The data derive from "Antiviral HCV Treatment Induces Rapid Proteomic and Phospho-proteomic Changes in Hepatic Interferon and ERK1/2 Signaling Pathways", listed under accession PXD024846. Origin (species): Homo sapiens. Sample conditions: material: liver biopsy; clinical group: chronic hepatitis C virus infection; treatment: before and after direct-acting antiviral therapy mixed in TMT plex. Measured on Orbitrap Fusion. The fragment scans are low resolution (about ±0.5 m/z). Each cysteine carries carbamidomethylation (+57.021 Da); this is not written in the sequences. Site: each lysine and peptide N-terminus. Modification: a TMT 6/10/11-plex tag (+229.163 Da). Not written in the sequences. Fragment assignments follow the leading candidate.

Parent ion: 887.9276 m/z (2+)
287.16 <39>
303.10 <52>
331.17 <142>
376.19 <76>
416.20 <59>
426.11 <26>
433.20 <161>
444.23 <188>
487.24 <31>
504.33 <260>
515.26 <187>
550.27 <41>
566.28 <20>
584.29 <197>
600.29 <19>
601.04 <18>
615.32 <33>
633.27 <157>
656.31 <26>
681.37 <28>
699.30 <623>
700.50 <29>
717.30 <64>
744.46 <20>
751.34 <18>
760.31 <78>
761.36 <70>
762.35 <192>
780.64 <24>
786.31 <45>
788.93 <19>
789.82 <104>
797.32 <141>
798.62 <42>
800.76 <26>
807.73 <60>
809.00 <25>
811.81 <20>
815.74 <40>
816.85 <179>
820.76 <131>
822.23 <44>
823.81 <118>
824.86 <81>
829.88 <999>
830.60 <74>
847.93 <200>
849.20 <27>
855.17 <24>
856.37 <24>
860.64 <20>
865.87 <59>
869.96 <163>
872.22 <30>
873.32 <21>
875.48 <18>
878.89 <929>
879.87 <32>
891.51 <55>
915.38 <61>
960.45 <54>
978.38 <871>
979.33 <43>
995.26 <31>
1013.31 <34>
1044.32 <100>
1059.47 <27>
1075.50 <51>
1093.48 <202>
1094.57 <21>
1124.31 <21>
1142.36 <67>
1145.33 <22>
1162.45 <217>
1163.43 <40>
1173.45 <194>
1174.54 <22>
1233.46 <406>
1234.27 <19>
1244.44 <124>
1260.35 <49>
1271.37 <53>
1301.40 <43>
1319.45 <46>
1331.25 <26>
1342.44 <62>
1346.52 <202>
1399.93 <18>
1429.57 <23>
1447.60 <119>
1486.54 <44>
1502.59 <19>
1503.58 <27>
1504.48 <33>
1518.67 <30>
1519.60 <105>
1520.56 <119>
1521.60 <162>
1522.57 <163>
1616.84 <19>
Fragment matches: 376.19 = y1, 433.20 = y2, 504.33 = y3, 633.27 = y4, 762.35 = y5, 891.51 = y6, 978.38 = y7, 1093.48 = y8, 331.17 = b1, 444.23 = b2, 515.26 = b3, 797.32 = b5, 1013.31 = b7, 1142.36 = b8, 1271.37 = b9, 1342.44 = b10, 615.32 = y4-18, 960.45 = y7-18, 1075.50 = y8-18, 1162.45 = y9-98, 1233.46 = y10-98, 1346.52 = y11-98, 584.29 = b4-98, 699.30 = b5-98, 786.31 = b6-98, 915.38 = b7-98, 1044.32 = b8-98, 1173.45 = b9-98, 1244.44 = b10-98, 1301.40 = b11-98, 303.10 = a1, 856.37 = a6, 878.89 = precursor-18^2+, 979.33 = y7 13C, 1094.57 = y8 13C, 1163.43 = y9-98 13C, 1174.54 = b9-98 13C, 1234.27 = y10-98 13C
Leading candidate: TIAS(ph)DSEEEAGK
Chance of being right: 98%
Bonds covered: 11 of 11
Taxon: Homo sapiens
Precursor neutral mass: 1773.841 Da
Order not shown by the fragments: none